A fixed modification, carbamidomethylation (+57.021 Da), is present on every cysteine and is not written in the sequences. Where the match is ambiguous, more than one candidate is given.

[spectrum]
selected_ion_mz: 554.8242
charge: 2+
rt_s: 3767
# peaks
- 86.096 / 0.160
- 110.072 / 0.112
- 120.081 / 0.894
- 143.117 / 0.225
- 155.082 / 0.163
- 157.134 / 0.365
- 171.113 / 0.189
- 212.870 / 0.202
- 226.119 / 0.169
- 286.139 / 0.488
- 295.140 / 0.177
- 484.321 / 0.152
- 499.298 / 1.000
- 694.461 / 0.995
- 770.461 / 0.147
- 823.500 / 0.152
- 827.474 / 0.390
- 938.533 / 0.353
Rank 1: VADEPIVLPR (90%)
Formula: C50H85N13O15
Monoisotopic mass: 1107.6288 Da
Precursor error: +4.5 ppm
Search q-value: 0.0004
Precursor neutral mass: 1107.634 Da
Assignments: 694.46 = y6, 286.14 = b3, 938.53 = y8, 143.12 = a2, 171.11 = b2, 86.10 = imm(L/I), 484.32 = y4, 823.50 = y7

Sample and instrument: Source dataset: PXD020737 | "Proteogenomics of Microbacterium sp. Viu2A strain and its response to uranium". In terms of species, the sample is from Microbacterium sp. Proteins were proteolysed with trypsin. Measurements were performed with Q Exactive HF as the instrument.